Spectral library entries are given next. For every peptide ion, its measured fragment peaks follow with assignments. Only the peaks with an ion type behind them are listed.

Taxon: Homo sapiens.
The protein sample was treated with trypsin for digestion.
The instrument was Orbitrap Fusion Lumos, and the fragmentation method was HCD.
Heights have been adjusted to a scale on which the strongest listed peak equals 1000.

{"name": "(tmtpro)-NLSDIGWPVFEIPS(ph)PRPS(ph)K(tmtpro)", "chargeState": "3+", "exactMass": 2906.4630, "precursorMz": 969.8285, "mz": [120.08, 159.09, 305.21, 419.26, 435.78, 451.32, 484.77, 567.80, 617.39, 619.37, 734.40, 847.48, 860.46, 870.55, 904.51, 937.17, 1048.07, 1062.59, 1090.58, 1097.05, 1134.60, 1286.70, 1562.81, 1675.90], "intensity": [167, 119, 55, 67, 157, 347, 66, 193, 126, 54, 245, 106, 79, 60, 1000, 337, 119, 127, 321, 77, 99, 69, 114, 86], "assignment": ["F immonium", "W immonium", "cleaved tag", "b_1", "y_5-H3PO4++", "y_1", "y_5++", "y_7-H3PO4++", "y_3-H3PO4", "b_3", "b_4", "b_5", "y_12-H3PO4++", "y_5-H3PO4", "b_6", "precursor-H3PO4+++", "b_16-H3PO4++", "a_7", "b_7", "b_16++", "y_7-H3PO4", "b_9", "b_11", "b_12"]}
Chance of being right: 0.99

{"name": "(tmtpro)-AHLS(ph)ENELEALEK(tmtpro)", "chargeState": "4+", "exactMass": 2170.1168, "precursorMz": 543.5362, "mz": [157.13, 185.13, 201.09, 215.14, 226.16, 243.13, 281.68, 305.21, 314.17, 347.23, 348.21, 376.25, 412.73, 451.32, 469.75, 513.31, 518.74, 534.28, 562.35, 574.26, 580.36, 583.26, 590.82, 626.39, 630.80, 639.81, 655.34, 690.86, 693.45, 695.32, 695.42, 704.33, 730.84, 739.84, 764.48, 824.46, 1067.54], "intensity": [60, 29, 18, 42, 28, 53, 133, 43, 24, 22, 25, 31, 50, 573, 125, 78, 213, 519, 144, 39, 740, 1000, 252, 65, 37, 339, 308, 156, 120, 41, 28, 442, 19, 105, 56, 37, 21], "assignment": ["internal AL-CO", "internal AL", "internal EA", "internal EL-CO", "y_1++", "internal EL", "y_2-H2O++", "cleaved tag", "internal LEA", "y_3++", "b_4-H3PO4++", "b_1", "b_5-H3PO4++", "y_1", "b_6-H3PO4++", "b_2", "b_6++", "b_7-H3PO4++", "y_2-H2O", "b_7-H2O++", "y_2", "b_7++", "b_8-H3PO4++", "b_3", "b_8-H2O++", "b_8++", "b_9-H3PO4++", "b_10-H3PO4++", "y_3", "b_9-H2O++", "b_4-H3PO4", "b_9++", "b_10-H2O++", "b_10++", "y_4", "b_5-H3PO4", "b_7-H3PO4"]}
Chance of being right: 0.99

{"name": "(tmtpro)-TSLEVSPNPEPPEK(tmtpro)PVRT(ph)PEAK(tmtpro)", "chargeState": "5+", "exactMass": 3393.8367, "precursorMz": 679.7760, "mz": [184.11, 199.11, 212.10, 227.10, 305.21, 374.73, 406.26, 438.20, 451.32, 493.29, 522.36, 572.00, 578.38, 606.38, 641.35, 707.42, 735.42, 748.45, 755.08, 825.45, 834.49, 903.51, 921.52, 970.08, 1019.07, 1132.61], "intensity": [94, 85, 439, 156, 55, 42, 90, 88, 111, 116, 66, 49, 42, 283, 142, 65, 1000, 498, 573, 123, 412, 225, 861, 95, 98, 138], "assignment": ["internal PN-CO", "internal PE-CO", "internal PN", "internal PE", "cleaved tag", "y_4++", "b_1", "internal PNPE", "y_1", "b_2", "y_2", "y_9+++", "a_3", "b_3", "y_8++", "a_4", "b_4", "y_4", "y_14+++", "y_16+++", "b_5", "b_6-H2O", "b_6", "y_12-H3PO4++", "y_12++", "b_8"]}
Chance of being right: 0.99

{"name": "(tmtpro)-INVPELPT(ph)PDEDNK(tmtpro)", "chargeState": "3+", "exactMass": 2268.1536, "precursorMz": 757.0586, "mz": [209.09, 213.09, 227.10, 279.07, 305.21, 324.12, 340.19, 342.13, 390.30, 418.30, 451.32, 457.16, 502.25, 511.26, 532.34, 552.78, 565.36, 601.30, 603.41, 631.41, 650.29, 680.39, 791.42, 809.43, 829.51, 857.50, 924.46, 942.59, 970.59, 1021.51, 1104.55, 1150.68, 1201.60], "intensity": [108, 64, 192, 149, 97, 119, 46, 56, 55, 203, 331, 44, 51, 294, 410, 95, 307, 139, 211, 1000, 161, 284, 62, 189, 73, 717, 192, 156, 542, 323, 99, 80, 80], "assignment": ["internal PE-H2O", "internal PD", "internal PE", "internal PT(ph)", "cleaved tag", "internal PDE-H2O", "internal PEL", "internal PDE", "a_1", "b_1", "y_1", "internal PDED", "y_6-H2O++", "y_6++", "b_2", "y_7-H3PO4++", "y_2", "y_8-H3PO4++", "a_3", "b_3", "y_8++", "y_3", "y_4-H2O", "y_4", "a_5", "b_5", "y_5", "a_6", "b_6", "y_6", "y_7-H3PO4", "b_8-H3PO4", "y_8-H3PO4"]}
Chance of being right: 0.99

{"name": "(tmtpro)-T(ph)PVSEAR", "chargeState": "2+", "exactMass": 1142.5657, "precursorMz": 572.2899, "mz": [158.09, 175.12, 229.13, 246.16, 305.21, 375.20, 445.20, 462.23, 486.23, 523.30, 563.28, 584.37, 640.34, 641.32, 654.35, 658.35, 682.35, 800.45, 880.41, 898.42], "intensity": [13, 63, 23, 188, 14, 14, 11, 41, 18, 1000, 55, 18, 24, 16, 10, 443, 21, 60, 13, 12], "assignment": ["y_1-NH3", "y_1", "y_2-NH3", "y_2", "cleaved tag", "y_3", "y_4-NH3", "y_4", "b_1", "precursor-H3PO4++", "precursor-H2O++", "b_3-H3PO4", "y_6-H2O", "y_6-NH3", "a_3", "y_6", "b_3", "b_5-H3PO4", "b_5-H2O", "b_5"]}
Chance of being right: 0.99